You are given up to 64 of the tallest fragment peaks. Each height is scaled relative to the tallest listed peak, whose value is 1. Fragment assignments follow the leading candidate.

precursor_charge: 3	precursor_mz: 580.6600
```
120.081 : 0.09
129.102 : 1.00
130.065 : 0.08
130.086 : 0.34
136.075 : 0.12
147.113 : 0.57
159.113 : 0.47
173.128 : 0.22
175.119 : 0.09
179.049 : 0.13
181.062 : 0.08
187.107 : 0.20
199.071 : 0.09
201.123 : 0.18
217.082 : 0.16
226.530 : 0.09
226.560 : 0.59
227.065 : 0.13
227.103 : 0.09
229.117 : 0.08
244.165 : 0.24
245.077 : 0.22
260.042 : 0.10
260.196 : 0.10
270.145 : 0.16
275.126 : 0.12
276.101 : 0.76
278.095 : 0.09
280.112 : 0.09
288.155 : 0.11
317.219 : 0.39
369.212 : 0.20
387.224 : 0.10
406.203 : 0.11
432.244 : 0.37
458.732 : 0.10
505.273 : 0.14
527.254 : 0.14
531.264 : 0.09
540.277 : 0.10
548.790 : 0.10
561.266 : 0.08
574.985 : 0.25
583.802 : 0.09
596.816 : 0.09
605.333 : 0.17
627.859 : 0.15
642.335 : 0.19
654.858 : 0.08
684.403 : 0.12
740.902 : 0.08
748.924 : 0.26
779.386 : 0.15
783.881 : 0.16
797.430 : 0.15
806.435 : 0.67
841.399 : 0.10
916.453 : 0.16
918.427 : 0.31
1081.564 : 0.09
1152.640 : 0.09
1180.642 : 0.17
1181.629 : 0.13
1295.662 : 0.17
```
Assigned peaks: 129.102 y1-H2O | 130.086 y1-NH3 | 147.113 y1 | 159.113 y3++ | 227.103 b2-NH3 | 260.196 y2 | 317.219 y3 | 432.244 y4 | 540.277 b9-NH3++ | 548.790 b9++ | 574.985 p-NH3+++ | 596.816 b10-NH3++ | 605.333 b10++ | 627.859 y11++ | 654.858 b11++ | 684.403 y12++ | 748.924 y13++ | 797.430 b14++ | 806.435 y14++
Likeliest peptide: KDEITRPQQLVDGIK
Confidence in the match: 99%
Elemental formula: C75H130N22O25
Calculated mass: 1738.9577 Da
Error: +0.2 ppm
Share of listed intensity explained: 44%
Protein: 4Fe-4S dicluster domain-containing protein (CBS1_09600, A0ABX5QU33)
Position in protein: 360-374
Protein's organism: Fervidobacterium changbaicum
Stretches of unproven order: T5-Q9

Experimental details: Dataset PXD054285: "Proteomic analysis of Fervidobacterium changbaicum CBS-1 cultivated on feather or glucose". This sample is of Fervidobacterium changbaicum origin. Comparative shotgun proteomics of the thermophilic bacterium Fervidobacterium changbaicum CBS-1 grown anaerobically on chicken feather or glucose as sole carbon source. Cellular proteome and exoproteome were analysed to find enzymes involved in feather keratin degradation. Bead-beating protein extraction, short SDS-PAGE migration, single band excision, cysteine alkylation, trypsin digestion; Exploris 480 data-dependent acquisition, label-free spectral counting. Experimental condition: strain: CBS-1; genome: CP026721. Digest: trypsin. Data were collected on Orbitrap Exploris 480.